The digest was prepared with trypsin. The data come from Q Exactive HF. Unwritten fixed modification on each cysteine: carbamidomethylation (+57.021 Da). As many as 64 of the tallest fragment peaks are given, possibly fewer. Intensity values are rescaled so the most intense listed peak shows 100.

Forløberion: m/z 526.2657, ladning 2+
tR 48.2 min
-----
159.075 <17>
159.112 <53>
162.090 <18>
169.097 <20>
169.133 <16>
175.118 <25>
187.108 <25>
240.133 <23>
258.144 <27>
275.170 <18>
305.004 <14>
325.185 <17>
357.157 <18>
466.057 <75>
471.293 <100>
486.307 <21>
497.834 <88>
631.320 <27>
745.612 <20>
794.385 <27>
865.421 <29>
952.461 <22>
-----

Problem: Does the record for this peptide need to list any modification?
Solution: No, nothing to report.

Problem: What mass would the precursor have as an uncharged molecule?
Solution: The calculation (m/z − 1.00728) × 2 returns 1050.517 Da.

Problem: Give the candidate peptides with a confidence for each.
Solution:
  VSAYCPVQK (0.99)

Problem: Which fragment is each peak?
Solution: 159.075 = internal SA, 159.112 = a2, 169.097 = b2-H2O, 187.108 = b2, 240.133 = b3-H2O, 258.144 = b3, 275.170 = y2, 325.185 = internal PVQ, 357.157 = internal CPV, 471.293 = y4, 631.320 = y5, 794.385 = y6, 865.421 = y7, 952.461 = y8

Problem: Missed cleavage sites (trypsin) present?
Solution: Missed sites: 0.

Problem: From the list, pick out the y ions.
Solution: y2, y4, y5, y6, y7 and y8.

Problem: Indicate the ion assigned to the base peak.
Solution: It is y4 at m/z 471.293: the last 4 residues (PVQK), charge 1+.